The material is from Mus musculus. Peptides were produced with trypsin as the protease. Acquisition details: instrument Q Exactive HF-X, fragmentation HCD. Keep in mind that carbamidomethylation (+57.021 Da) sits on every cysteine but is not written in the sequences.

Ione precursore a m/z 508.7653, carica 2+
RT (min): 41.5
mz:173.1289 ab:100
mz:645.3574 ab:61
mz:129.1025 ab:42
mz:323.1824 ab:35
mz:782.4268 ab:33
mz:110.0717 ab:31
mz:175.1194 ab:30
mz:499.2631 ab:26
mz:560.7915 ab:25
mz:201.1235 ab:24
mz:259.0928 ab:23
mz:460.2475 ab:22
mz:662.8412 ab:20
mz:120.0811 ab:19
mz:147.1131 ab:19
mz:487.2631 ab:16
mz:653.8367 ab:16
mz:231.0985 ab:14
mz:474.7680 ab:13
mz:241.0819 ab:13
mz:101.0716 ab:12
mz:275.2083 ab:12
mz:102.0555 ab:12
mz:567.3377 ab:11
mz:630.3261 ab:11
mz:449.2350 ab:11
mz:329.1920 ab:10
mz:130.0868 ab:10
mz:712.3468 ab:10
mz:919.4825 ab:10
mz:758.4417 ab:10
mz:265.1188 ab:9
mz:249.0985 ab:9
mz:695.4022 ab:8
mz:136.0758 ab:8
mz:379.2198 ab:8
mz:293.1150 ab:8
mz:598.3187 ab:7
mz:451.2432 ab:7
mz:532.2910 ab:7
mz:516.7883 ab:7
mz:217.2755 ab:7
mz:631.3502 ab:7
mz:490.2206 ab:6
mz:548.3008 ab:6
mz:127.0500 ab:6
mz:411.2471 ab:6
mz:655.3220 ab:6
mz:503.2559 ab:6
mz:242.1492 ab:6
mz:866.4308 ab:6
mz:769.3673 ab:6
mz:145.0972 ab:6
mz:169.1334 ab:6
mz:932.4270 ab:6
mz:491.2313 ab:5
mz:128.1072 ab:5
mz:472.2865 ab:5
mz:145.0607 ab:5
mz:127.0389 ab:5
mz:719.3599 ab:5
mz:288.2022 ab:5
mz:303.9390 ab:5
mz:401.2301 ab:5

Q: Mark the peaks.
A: y1 147.1131; y4 449.2350; y5 548.3008; y6 645.3574; y6++ 323.1824; y7 758.4417; b2 259.0928; y1-H2O 129.1025; y1-NH3 130.0868; b2-H2O 241.0819; a1 102.0555; a2 231.0985

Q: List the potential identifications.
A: EELPVNTSK [99%]